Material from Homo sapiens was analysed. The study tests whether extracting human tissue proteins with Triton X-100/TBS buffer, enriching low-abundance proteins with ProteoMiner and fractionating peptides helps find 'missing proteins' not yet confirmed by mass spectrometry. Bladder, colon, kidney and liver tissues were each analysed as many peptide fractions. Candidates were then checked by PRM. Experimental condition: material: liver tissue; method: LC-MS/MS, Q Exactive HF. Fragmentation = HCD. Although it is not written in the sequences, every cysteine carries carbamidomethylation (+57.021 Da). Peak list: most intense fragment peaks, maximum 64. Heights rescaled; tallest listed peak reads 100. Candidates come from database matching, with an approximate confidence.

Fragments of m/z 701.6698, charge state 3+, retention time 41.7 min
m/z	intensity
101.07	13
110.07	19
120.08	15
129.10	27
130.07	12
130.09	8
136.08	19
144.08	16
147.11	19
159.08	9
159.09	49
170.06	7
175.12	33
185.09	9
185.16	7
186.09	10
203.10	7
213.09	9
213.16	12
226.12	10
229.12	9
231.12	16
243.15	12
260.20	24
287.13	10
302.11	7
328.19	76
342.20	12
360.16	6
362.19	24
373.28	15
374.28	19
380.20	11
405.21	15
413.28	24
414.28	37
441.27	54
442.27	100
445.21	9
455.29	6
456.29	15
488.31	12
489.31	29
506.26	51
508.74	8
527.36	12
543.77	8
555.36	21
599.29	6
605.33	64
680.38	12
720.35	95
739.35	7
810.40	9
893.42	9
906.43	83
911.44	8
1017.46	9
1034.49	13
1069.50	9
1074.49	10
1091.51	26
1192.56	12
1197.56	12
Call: NKHPDFATTGQWDVTTER (firm)
Calculated mass: 2101.9817 Da
Precursor error: +2.8 ppm
Matched intensity: 53%
Protein's organism: Homo sapiens
Measured neutral mass: 2101.988 Da
Peak annotations: {"y6+": 720.35, "y7+": 906.43, "y5+": 605.33, "y4+": 506.26, "immonium W": 159.09, "y1+": 175.12, "y9+": 1091.51, "b3-H2O+": 362.19, "immonium H": 110.07, "immonium F": 120.08, "y3+": 405.21, "immonium Q": 101.07, "y8+": 1034.49, "b11+": 1197.56, "b2+": 243.15, "y10+": 1192.56, "b3+": 380.20, "y9-NH3+": 1074.49, "b2-NH3+": 226.12, "internal-GQ": 186.09, "y2-NH3+": 287.13, "internal-PD": 213.09, "b7+": 810.40, "y8-NH3+": 1017.46, "b8-H2O+": 893.42, "internal-PD-CO": 185.09, "b10+": 1069.50, "y7-NH3++": 445.21, "internal-TG": 159.08, "b8+": 911.44, "y8-H2O++": 508.74, "internal-TT": 203.10, "internal-WD": 302.11, "b6+": 739.35, "b11++": 599.29, "internal-PDF": 360.16}